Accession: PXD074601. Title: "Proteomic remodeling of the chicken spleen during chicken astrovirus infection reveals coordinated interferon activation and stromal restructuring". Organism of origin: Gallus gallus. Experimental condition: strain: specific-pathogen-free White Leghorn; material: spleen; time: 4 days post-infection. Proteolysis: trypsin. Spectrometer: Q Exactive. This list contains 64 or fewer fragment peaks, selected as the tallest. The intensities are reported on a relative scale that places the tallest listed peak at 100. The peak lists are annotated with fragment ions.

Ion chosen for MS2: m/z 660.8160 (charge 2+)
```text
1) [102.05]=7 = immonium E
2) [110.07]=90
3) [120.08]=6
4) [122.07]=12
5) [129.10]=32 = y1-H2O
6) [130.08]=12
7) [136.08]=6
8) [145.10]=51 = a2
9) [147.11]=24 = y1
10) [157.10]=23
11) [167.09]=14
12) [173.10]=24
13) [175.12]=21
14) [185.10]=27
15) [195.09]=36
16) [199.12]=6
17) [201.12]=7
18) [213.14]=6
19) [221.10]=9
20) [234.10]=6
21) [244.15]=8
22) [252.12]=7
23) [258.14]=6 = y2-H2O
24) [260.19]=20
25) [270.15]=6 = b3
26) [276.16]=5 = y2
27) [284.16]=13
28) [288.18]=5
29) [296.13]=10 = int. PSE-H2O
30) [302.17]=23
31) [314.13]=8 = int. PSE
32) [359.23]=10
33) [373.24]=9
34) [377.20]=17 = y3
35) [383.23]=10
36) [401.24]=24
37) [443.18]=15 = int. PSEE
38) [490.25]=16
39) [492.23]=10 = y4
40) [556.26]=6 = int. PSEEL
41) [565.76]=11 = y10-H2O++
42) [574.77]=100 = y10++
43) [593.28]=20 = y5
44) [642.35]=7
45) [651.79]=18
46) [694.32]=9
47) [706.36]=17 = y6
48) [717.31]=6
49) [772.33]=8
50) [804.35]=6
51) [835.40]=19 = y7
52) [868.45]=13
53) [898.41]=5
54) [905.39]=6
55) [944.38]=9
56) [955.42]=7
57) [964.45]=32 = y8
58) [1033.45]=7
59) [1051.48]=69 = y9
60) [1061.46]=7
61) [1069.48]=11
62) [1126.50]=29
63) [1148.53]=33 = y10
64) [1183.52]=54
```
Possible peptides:
1. TAPSEELTDTEK - probable, 90%
Modified residues: none; Molecular formula: C54H89N13O25; Bonds covered: 10 of 11; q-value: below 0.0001; From protein: Eukaryotic translation initiation factor 4 gamma 3 (EIF4G3, A0A8V0ZAW7); Protein positions: 614-625; Residues the ladder does not order: T1-A2